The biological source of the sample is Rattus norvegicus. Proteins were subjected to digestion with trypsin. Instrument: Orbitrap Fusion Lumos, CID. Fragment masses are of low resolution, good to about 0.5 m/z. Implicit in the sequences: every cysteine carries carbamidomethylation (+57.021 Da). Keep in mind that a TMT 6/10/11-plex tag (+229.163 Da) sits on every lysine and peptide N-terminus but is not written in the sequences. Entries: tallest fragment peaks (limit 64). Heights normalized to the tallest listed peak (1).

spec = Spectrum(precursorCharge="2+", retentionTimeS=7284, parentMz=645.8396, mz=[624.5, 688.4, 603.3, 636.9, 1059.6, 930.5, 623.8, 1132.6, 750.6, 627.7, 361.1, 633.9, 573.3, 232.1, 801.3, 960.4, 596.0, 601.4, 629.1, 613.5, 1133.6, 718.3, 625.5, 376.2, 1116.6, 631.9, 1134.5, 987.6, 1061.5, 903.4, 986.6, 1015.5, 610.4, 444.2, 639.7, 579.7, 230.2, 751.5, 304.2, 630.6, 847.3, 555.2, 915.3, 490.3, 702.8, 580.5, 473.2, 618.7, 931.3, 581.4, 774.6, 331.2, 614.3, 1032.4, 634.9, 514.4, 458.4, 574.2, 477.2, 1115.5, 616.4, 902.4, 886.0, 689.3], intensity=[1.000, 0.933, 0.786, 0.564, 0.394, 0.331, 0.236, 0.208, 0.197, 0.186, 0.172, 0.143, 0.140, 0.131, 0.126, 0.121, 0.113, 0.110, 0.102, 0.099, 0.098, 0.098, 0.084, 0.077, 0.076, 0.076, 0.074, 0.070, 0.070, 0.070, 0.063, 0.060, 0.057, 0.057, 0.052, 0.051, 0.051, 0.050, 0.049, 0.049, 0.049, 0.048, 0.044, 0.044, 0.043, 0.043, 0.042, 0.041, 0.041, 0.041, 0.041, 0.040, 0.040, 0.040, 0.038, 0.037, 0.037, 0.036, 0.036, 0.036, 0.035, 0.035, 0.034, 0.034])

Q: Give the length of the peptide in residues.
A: The peptide has 9 residues.

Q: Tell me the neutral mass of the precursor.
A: Applying (m/z − 1.00728) × 2 yields 1289.665 Da.

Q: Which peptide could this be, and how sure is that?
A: {"TLEDLEEGR": "confident, 99%"}

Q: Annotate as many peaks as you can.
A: {"b4": 688.4, "y5": 603.3, "parent-H2O^2": 636.9, "b7": 1059.6, "b6": 930.5, "y3": 361.1, "b3": 573.3, "y2": 232.1, "b5": 801.3, "y8": 960.4, "y6": 718.3, "b8": 1116.6, "b2": 444.2, "y7": 847.3, "b3-H2O": 555.2, "y4": 490.3, "y4-NH3": 473.2, "b1": 331.2, "b3+i": 574.2, "a6": 902.4, "b4+i": 689.3}

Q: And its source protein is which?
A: Epiplakin 1 (Eppk1, A0A8I6AHY5), residues 2204 to 2212.